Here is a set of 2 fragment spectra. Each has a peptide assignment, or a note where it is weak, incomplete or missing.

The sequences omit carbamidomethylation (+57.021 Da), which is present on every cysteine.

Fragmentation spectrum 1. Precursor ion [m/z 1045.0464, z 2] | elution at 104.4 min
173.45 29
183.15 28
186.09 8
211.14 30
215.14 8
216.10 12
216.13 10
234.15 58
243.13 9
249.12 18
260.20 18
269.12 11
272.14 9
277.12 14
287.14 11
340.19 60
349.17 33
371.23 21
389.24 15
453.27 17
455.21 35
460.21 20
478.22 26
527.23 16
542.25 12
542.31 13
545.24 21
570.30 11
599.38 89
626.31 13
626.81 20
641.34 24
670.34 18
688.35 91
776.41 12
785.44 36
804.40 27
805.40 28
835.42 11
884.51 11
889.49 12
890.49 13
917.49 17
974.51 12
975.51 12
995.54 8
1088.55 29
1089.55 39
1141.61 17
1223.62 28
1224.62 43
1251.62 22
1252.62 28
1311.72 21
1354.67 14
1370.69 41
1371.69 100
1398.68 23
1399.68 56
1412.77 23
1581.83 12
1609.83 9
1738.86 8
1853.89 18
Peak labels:
y2 +IK 260.20
y3 +E 389.24
y5 +PI 599.38
y7 +GE 785.44
y8 +V 884.51
y10 +EQ 1141.61
y12 +GL 1311.72
y13 +T 1412.77
b2 +EF 277.12
y3-H2O 371.23
y9-NH3 995.54
b5-H2O 545.24
a2 249.12
ID: EFANTLTGLEQVGEPIEIK via the M+1 peak
Match probability: 0.80
Alternatives: EFADTLTGLEQVGEPIEIK [0.10]
Different peptides fit this precursor.
Likely co-fragmented peptide: RDGGAIAYLGNYFPLEDSK, charge 2, m/z 1043.52; its peaks: y2 234.15, b2 272.14, y3 349.17, y4 478.22, b6 570.30, b7 641.34, y6 688.35, b8 804.40, y7 835.42, b9 917.49, b10 974.51, b11 1088.55, b12 1251.62, b13 1398.68

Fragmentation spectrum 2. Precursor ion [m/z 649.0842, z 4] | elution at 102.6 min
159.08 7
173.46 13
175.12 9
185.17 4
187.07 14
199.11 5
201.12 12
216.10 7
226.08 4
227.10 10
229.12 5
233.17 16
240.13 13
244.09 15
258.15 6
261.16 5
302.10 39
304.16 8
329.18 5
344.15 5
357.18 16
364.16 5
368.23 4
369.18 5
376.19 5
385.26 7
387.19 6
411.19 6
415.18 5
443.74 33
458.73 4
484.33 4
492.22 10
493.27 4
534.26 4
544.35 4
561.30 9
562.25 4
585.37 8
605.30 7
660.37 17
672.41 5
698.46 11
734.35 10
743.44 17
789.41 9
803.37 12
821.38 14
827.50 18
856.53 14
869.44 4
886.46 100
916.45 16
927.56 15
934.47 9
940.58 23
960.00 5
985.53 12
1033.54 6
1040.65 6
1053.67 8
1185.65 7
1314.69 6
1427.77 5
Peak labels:
y1 +R 175.12
y2 +E 304.16
y4 +KE 561.30
y5 +V 660.37
y6 +E 789.41
y7 +P 886.46
y7²⁺ 443.74
y8 +V 985.53
y8²⁺ 493.27
y8³⁺ 329.18
y10 +SI 1185.65
y11 +E 1314.69
y12 +L 1427.77
y16²⁺ 960.00
b2 +AD 187.07
b3 +D 302.10
b4 +L 415.18
b5 +F 562.25
y7-NH3 869.44
a2 159.08
a4 387.19
a5 534.26
int. PE-CO 199.11
int. SI 201.12
int. PE 227.10
int. DL 229.12
int. LF-CO 233.17
int. LF 261.16
int. DDL 344.15
int. PEH 364.16
int. DLF 376.19
int. PEHQ 492.22
int. PEHQL 605.30
int. PEHQLE 734.35
ID: ADDLFIPEHQLESIVPEVKEER
Match probability: 0.50
Alternatives: ADDLFLPEHQLESIVPEVKEER [0.50]
I/L variants: identical fragment masses.
Likely co-fragmented peptide: GSILALAQANLVK, charge 2, m/z 649.40; its peaks: b3 258.15, y5 544.35, y6 672.41, y7 743.44, y8 856.53, y9 927.56, y10 1040.65

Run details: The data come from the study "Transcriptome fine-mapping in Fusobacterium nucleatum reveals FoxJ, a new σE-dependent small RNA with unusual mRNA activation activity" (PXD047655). The sample originates from Fusobacterium nucleatum subsp. nucleatum ATCC 23726. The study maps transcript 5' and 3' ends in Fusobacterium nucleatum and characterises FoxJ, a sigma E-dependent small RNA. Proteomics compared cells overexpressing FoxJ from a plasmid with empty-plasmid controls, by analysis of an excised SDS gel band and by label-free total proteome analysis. Sample details: strain: ATCC 23726; material: cells; genome: NZ_CP028109.1. Protein cleavage by trypsin. Run on Orbitrap Fusion, fragmented with HCD.